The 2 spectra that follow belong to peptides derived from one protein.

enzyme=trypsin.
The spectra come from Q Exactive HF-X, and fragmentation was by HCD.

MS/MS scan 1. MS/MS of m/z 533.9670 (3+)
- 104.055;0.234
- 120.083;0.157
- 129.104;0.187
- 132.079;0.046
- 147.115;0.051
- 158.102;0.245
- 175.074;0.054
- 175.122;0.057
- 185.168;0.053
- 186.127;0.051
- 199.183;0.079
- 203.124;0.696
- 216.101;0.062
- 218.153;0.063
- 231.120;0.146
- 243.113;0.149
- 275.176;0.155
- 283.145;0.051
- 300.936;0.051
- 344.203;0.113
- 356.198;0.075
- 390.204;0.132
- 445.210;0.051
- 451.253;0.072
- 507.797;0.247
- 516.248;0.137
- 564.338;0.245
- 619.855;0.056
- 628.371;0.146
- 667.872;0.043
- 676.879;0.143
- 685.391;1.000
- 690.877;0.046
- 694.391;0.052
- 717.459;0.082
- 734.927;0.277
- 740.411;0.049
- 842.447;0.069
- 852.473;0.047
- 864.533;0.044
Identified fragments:
y1: 175.122
y5²⁺: 344.203
y7²⁺: 451.253
y8²⁺: 507.797
y9²⁺: 564.338
y10²⁺: 628.371
y11²⁺: 685.391
y12²⁺: 734.927
b2: 231.120
y10-NH3²⁺: 619.855
y11-NH3²⁺: 676.879
a2: 203.124
int(NQ): 243.113
int(NQI): 356.198
Imm-M: 104.055
First choice: MVNQIIVDELNRR
Reliability: 99%

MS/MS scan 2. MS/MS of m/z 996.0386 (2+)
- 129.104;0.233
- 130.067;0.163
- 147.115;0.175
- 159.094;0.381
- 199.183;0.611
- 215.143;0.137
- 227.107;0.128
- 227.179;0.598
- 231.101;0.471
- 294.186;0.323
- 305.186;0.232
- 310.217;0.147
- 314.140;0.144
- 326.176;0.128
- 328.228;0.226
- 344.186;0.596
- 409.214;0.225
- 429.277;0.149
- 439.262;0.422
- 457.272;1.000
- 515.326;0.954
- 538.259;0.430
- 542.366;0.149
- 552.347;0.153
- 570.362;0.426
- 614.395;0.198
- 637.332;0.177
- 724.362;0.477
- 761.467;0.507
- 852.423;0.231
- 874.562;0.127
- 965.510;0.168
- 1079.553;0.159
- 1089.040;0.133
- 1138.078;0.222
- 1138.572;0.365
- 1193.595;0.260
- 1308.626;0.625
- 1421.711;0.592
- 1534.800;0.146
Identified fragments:
y1: 147.115
y2: 294.186
y3: 409.214
y4: 538.259
y5: 637.332
y6: 724.362
y7: 852.423
y8: 965.510
y9: 1079.553
y10: 1193.595
y11: 1308.626
y12: 1421.711
y13: 1534.800
b2: 227.179
b3: 328.228
b4: 457.272
b5: 570.362
y1-H2O: 129.104
b3-H2O: 310.217
b4-H2O: 439.262
b5-H2O: 552.347
a2: 199.183
a4: 429.277
a5: 542.366
int(IT): 215.143
int(TE): 231.101
int(ITE-H2O): 326.176
int(ITE): 344.186
First choice: IITEIIDNNLQSVEDFK
Reliability: 99%

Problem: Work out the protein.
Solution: Aspartyl/glutamyl-tRNA(Asn/Gln) amidotransferase subunit B (gatB, A0A1D2LXJ6, Brochothrix thermosphacta).

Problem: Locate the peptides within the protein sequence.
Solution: IITEIIDNNLQSVEDFK (422-438), MVNQIIVDELNRR (464-476).

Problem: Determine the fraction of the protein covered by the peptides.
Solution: In residues: 30 of 476, or 6%.